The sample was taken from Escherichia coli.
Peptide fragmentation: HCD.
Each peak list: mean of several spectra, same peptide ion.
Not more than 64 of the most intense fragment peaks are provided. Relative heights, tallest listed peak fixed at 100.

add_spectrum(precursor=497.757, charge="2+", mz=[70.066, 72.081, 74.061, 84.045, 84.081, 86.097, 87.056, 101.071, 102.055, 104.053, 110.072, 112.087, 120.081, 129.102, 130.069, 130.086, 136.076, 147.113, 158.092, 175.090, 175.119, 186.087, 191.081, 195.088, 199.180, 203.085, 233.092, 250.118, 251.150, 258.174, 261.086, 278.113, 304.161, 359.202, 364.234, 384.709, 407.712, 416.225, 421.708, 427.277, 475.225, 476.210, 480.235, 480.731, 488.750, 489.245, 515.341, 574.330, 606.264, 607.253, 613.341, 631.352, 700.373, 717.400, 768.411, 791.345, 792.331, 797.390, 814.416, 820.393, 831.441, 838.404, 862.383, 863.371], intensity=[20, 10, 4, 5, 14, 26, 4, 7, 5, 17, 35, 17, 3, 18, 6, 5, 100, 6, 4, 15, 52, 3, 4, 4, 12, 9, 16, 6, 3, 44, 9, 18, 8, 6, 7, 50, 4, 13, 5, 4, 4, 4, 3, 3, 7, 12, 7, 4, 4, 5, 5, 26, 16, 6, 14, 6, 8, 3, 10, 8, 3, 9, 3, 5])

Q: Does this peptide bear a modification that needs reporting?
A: No.

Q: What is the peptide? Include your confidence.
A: YNSDALRR, 98%

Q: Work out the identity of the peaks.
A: 136.076 immonium Y, 175.119 y1, 258.174 y4^2, 86.097 immonium L/I, 278.113 b2, 112.087 immonium R-17, 700.373 y6-17, 416.225 y7^2, 489.245 precursor-17^2, 814.416 y7-17, 261.086 b2-17, 820.393 b7, 488.750 precursor-18^2, 515.341 y4, 717.400 y6, 250.118 a2, 359.202 y6^2, 613.341 y5-17, 158.092 y1-17, 427.277 y3-17, 87.056 immonium N, 407.712 y7-17^2, 831.441 y7

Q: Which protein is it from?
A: Glutamate 5-kinase (proB, P0A7B5), residues 330 to 337.

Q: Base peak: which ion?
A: mz=136.076; ion=immonium Y; description=the immonium ion of tyrosine

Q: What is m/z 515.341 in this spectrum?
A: m/z 515.341 = y4; the last 4 residues (ALRR), charge 1+.

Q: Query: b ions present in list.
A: b2 and b7.